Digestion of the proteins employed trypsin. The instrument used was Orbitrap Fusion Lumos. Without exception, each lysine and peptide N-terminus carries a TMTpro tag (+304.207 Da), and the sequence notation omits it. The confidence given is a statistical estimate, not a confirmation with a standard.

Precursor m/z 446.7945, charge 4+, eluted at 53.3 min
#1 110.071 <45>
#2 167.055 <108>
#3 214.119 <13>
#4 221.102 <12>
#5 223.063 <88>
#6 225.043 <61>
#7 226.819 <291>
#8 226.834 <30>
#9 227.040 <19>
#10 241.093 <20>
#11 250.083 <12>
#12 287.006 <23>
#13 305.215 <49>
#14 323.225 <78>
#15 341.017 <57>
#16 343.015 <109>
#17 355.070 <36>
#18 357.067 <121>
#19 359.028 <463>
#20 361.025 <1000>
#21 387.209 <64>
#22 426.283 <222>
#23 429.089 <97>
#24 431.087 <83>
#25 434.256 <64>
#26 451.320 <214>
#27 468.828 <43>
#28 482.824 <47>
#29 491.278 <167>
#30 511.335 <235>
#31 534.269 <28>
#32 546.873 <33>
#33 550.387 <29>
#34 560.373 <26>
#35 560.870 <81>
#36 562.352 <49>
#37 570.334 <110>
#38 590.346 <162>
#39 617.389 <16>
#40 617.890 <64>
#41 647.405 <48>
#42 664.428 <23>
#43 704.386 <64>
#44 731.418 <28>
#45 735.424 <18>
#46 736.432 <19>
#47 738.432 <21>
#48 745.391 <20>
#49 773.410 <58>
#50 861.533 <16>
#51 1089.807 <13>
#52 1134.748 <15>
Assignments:
- 451.32: y1 +K
- 550.39: y2 +V
- 664.43: y3 +N
- 426.28: b2++ +KN
- 482.82: b3++ +I
- 511.34: b4++ +G
- 560.87: b5++ +V
- 617.89: b6++ +N
- 647.41: y3-NH3
- 305.22: intact tag
First choice: KNIGVNVK
Chance of being right: 0.99
Modifications: only the fixed ones
Mass error: -0.7 ppm
Bond coverage: 6 of 7
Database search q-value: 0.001
Measured neutral mass: 1783.149 Da